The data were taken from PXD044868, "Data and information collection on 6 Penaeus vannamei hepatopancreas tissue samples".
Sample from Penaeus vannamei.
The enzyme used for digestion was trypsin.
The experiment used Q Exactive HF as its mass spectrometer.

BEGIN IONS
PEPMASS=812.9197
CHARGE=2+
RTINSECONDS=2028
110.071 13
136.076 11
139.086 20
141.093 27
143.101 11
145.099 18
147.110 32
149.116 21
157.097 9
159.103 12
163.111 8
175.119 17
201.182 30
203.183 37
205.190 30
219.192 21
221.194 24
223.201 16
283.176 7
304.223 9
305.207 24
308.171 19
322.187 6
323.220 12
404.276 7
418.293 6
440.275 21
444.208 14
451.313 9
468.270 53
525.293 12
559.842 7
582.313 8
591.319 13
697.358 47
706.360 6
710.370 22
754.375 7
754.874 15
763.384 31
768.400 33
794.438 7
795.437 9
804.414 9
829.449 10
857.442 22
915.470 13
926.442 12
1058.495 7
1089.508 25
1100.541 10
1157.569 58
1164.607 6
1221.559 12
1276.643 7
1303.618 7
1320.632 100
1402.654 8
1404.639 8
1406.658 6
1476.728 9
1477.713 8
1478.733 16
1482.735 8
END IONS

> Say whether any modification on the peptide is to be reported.
Yes, namely an iTRAQ 8-plex tag on the N-terminus.

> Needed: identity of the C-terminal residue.
That is valine (V).

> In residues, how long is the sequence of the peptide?
The peptide has 12 residues.

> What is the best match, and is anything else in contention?
[iTRAQ8plex]-YGGQFPARPDNV (very high, 99%)

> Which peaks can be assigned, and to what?
- 444.208: y4
- 768.400: y7 +PAR
- 915.470: y8 +F
- 1100.541: y10 +GQ
- 1157.569: y11 +G
- 468.270: b1 +[iTRAQ8plex]-Y
- 525.293: b2 +G
- 582.313: b3 +G
- 710.370: b4 +Q
- 857.442: b5 +F
- 591.319: b8++ +PAR
- 697.358: b10++ +PD
- 754.375: b11++ +N
- 1164.607: b8-NH3
- 440.275: a1
- 829.449: a5
- 804.414: parent-NH3++
- 136.076: imm Y